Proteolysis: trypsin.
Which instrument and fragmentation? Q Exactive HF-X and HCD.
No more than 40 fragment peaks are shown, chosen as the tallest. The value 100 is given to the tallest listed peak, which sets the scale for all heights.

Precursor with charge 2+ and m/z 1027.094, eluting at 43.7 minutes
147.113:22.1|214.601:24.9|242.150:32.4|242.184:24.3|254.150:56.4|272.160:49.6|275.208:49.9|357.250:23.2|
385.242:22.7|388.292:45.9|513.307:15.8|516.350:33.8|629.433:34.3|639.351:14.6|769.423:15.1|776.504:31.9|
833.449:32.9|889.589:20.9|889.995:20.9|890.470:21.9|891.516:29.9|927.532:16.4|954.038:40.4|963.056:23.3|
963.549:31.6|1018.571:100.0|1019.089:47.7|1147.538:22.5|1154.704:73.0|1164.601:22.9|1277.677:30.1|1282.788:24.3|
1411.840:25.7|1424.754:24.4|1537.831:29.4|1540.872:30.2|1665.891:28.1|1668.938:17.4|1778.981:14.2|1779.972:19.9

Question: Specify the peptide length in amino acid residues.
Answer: 17 residues long.

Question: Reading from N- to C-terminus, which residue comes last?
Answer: That is lysine (K).

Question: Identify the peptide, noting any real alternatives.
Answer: LSALQEEKHQLFLQLKK (confidence 0.99)

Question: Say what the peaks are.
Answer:
147.113 y1
242.150 int. LQ
242.184 int. LK
254.150 b3-H2O
272.160 b3
275.208 y2
357.250 a4
385.242 b4
388.292 y3
513.307 b5
516.350 y4
629.433 y5
639.351 b11^2+
769.423 b13^2+
776.504 y6
833.449 b14^2+
889.589 y7
889.995 b15^2+
891.516 y14^2+
954.038 b16^2+
1018.571 parent-NH3^2+
1154.704 y9
1164.601 b10
1277.677 b11
1282.788 y10
1411.840 y11
1424.754 b12
1537.831 b13
1540.872 y12
1665.891 b14
1668.938 y13
1778.981 b15
1779.972 b15 iso1